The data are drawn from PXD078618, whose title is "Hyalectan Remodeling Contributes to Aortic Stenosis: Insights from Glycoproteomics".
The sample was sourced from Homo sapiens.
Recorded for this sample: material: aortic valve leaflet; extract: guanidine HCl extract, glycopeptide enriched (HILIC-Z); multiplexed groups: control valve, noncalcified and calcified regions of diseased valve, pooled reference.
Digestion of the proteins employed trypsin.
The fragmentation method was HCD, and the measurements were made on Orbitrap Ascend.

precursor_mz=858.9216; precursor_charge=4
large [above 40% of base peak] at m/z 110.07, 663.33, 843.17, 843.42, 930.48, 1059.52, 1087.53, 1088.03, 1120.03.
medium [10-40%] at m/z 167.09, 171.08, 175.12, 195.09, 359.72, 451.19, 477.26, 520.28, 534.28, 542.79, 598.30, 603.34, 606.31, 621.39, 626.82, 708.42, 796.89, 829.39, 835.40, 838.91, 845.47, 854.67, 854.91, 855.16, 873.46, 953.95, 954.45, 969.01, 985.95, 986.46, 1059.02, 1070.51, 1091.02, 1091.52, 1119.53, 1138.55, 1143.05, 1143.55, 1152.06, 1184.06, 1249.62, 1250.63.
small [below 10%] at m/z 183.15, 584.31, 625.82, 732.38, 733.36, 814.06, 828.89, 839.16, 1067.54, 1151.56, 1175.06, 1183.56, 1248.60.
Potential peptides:
* [TMTpro]-GDEGPIGHQGPIGQEGAP[Oxidation]GRP[Oxidation]GSP[Oxidation]GLP[Oxidation]GM[Oxidation]P[Oxidation]GR (prob. 30%)
Fragment ions:
  110.07 imm(H)
  175.12 y1
  477.26 b2
  534.28 b8(2+)
  598.30 b9(2+)
  606.31 b3
  626.82 b10(2+)
  663.33 b4
  796.89 y17-64(2+)
  828.89 y17(2+)
  829.39 y17(2+) iso1
  845.47 a6
  854.67 prec-17(4+)
  854.91 prec-17(4+) iso1
  855.16 prec-17(4+) iso2
  873.46 b6
  930.48 b7
  953.95 y20-64(2+)
  954.45 y20-64(2+) iso1
  985.95 y20(2+)
  986.46 y20(2+) iso1
  1059.02 y22-64(2+)
  1059.52 y22-64(2+) iso1
  1067.54 b8
  1087.53 y23-64(2+)
  1088.03 y23-64(2+) iso1
  1091.02 y22(2+)
  1091.52 y22(2+) iso1
  1119.53 y23(2+)
  1120.03 y23(2+) iso1
  1138.55 y12-64
  1151.56 y24-64(2+)
  1175.06 y24-17(2+)
  1183.56 y24(2+)
  1184.06 y24(2+) iso1